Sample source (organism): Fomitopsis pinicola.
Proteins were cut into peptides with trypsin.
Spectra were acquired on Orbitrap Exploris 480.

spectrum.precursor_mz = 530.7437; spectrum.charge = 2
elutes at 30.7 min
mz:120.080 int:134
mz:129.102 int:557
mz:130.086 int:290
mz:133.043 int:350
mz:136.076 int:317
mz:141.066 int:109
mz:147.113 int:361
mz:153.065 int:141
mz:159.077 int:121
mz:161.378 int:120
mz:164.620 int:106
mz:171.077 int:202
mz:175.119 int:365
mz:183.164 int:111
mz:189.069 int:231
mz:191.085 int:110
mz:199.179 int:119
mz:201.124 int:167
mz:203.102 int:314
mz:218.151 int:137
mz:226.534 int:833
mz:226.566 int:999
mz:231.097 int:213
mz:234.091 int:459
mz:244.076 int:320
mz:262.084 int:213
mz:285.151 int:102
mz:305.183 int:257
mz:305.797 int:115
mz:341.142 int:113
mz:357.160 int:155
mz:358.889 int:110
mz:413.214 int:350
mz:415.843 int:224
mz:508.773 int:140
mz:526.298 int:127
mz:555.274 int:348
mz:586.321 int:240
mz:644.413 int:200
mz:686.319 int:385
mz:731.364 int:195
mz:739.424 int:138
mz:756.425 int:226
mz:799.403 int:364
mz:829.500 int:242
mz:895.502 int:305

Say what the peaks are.
129.102 (y1-H2O) | 130.086 (y1-NH3) | 133.043 (a1) | 136.076 (imm Y) | 147.113 (y1) | 201.124 (y2-NH3) | 218.151 (y2) | 234.091 (a2) | 244.076 (b2-H2O) | 262.084 (b2) | 305.183 (y3) | 357.160 (b3-H2O) | 555.274 (y5) | 686.319 (y6) | 799.403 (y7)

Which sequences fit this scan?
C[Carbamidomethyl]TLMSYSAK 0.99